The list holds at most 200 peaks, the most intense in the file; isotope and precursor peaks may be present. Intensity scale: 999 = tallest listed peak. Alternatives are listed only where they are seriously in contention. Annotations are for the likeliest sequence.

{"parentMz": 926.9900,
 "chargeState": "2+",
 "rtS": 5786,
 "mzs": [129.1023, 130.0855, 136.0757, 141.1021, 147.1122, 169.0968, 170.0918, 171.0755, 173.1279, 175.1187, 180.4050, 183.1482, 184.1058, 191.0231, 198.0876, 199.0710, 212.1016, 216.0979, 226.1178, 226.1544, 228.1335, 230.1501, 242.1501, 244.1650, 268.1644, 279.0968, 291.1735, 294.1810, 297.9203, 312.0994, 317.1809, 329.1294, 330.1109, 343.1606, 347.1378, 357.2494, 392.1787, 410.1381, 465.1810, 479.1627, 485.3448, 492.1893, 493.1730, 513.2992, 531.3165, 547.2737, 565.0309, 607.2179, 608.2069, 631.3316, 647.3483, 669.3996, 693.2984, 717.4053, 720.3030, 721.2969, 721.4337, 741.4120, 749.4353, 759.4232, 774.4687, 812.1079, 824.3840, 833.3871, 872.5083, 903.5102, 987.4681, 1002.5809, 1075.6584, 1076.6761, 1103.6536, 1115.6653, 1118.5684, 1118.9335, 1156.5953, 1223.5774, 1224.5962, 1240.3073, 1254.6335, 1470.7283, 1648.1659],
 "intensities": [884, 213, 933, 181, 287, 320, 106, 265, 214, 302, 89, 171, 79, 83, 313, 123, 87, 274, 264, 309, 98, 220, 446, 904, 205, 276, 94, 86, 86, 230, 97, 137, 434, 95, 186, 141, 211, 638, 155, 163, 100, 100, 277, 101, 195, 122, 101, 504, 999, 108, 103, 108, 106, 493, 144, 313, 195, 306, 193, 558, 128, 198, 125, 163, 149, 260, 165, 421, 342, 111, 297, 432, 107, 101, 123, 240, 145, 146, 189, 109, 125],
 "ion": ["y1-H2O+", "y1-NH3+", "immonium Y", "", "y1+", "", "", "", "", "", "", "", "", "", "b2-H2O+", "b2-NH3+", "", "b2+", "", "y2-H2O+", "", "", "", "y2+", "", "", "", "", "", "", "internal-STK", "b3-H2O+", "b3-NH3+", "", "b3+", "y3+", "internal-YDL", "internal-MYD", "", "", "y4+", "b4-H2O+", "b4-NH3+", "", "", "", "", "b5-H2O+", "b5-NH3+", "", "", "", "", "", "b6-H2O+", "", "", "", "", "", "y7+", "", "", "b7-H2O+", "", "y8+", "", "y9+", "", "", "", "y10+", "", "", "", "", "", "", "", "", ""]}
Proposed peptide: QSMYDLIVETSTKLPK - almost certain
Molecular formula: C82H137N19O27S
Intensity explained: 49%
Backbone bonds with an ion: 10 of 15
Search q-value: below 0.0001
Protein match: Fumarate hydratase class I (BG04_2678, A0A0B6ASM6)
Location: 7-22
Residues the ladder does not order: Q1-S2, Y4-L6, T10-T12

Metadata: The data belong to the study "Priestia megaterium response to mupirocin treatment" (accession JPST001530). Derived from Priestia megaterium NBRC 15308 = ATCC 14581. Conditions of this sample: strain: NBRC 15308 (ATCC 14581). Cleaved with trypsin. The mass spectrometer was Q Exactive.